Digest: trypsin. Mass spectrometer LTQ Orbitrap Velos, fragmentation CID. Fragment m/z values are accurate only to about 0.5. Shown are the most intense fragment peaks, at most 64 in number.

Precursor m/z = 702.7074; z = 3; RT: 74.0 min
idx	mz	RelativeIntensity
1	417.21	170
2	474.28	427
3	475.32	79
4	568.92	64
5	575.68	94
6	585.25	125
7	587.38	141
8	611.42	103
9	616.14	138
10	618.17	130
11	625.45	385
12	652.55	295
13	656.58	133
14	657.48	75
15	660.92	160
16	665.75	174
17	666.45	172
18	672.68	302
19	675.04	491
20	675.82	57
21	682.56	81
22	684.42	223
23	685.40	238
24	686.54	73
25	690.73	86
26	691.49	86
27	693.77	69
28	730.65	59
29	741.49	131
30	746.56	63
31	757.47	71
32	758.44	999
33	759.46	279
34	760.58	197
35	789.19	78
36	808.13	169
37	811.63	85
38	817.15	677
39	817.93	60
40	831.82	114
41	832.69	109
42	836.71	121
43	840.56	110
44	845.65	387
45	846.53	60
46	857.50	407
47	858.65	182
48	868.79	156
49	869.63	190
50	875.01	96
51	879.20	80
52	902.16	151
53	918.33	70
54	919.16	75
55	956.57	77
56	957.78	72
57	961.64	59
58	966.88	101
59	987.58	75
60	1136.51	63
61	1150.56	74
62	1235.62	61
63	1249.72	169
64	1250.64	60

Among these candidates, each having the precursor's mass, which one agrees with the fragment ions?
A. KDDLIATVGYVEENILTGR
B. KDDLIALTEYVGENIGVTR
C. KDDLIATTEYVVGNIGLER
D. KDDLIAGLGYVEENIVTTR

Pick C, KDDLIATTEYVVGNIGLER. Ion matches (b and y): 9 for A, 5 for B, 21 for C and 8 for D.

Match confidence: confident, 99%
Fragment matches:
| m/z | ion |
|---|---|
| 417.21 | y3 |
| 474.28 | y4 |
| 475.32 | y4 isotope |
| 575.68 | b10++ |
| 585.25 | b5 |
| 587.38 | y5 |
| 675.04 | b12++ |
| 684.42 | y6-NH3 |
| 757.47 | b7 |
| 758.44 | y7 |
| 759.46 | y7 isotope |
| 808.13 | b15-H2O++ |
| 817.15 | b15++ |
| 840.56 | b8-H2O or y8-NH3 |
| 845.65 | b16++ |
| 857.50 | y8 |
| 858.65 | y8 isotope |
| 902.16 | b17++ |
| 956.57 | y9 |
| 966.88 | b18++ |
| 987.58 | b9 |
| 1150.56 | b10 |
| 1249.72 | b11 |
| 1250.64 | b11 isotope |